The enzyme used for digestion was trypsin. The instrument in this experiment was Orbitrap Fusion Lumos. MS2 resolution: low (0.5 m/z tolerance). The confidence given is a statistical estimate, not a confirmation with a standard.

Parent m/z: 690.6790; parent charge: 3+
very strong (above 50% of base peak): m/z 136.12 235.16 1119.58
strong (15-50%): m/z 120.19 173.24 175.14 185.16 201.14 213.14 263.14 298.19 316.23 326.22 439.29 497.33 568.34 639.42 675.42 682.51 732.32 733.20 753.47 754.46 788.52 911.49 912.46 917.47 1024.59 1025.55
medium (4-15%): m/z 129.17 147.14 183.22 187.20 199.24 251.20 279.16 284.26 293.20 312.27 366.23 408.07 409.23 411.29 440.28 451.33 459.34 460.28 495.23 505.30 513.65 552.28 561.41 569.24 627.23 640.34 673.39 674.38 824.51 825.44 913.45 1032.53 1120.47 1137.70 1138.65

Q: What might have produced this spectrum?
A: LSDYEPDILISANAAGQHR
How sure: 99%

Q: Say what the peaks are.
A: {"immonium Y": 136.12, "y14²⁺": 732.32, "y9": 911.49, "y1": 175.14, "b2": 201.14, "a2": 173.24, "y6": 639.42, "b3-H2O": 298.19, "b3": 316.23, "y7": 753.47, "y4": 497.33, "y5": 568.34, "y10": 1024.59, "y2": 312.27, "y3": 440.28, "y8": 824.51, "a4": 451.33, "y11": 1137.70, "b2-H2O": 183.22, "y6 M+1": 640.34}

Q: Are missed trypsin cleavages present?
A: Missed sites: 0.